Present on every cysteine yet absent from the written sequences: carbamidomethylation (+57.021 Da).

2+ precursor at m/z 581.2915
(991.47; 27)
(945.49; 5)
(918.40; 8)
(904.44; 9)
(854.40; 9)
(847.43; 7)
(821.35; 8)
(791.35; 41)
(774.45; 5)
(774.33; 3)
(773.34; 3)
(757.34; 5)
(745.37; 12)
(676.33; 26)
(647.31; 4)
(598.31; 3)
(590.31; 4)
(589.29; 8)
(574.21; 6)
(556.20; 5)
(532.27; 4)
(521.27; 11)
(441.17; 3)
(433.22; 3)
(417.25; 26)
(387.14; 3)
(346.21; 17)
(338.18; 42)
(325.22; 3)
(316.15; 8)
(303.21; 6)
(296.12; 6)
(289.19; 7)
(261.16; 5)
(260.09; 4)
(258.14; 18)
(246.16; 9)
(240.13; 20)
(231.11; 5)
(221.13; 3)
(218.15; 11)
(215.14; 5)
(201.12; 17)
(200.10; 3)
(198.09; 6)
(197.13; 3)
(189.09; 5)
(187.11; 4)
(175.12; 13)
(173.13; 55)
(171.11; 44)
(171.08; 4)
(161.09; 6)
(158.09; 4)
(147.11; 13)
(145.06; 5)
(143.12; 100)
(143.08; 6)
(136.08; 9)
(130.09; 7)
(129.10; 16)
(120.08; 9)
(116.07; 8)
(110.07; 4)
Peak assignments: 129.10: y1-H2O | 130.09: y1-NH3 | 143.08: int AA | 143.12: a2 | 145.06: int SG | 147.11: y1 | 171.11: b2 | 187.11: int VS | 200.10: int AGA | 201.12: y2-NH3 | 218.15: y2 | 240.13: b3-H2O | 258.14: b3 | 260.09: int DSG | 289.19: y3 | 316.15: int SLD | 346.21: y4 | 417.25: y5 | 532.27: y6 | 589.29: y7 | 676.33: y8 | 773.34: y9-H2O | 774.33: y9-NH3 | 791.35: y9 | 904.44: y10 | 991.47: y11
Candidates, best first: {"AVSLDSGDAGAAK": "99%"}
Modifications: none
Calculated mass: 1160.5673 Da
Precursor mass error: +1.0 ppm
Share of listed intensity explained: 59%
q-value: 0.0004
Residues the ladder does not order: A1-V2

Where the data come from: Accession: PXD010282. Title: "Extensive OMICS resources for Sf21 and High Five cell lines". Species in the dataset: Spodoptera frugiperda and Trichoplusia ni. Experimental condition: strain: Sf21; material: cells; extract: tryptic peptides, high pH reversed-phase prefractionated; method: MaxQuant Andromeda peak list, HCD FTMS. Proteolytic enzyme: trypsin. The software merged each recognised isotope cluster into one peak at charge 1.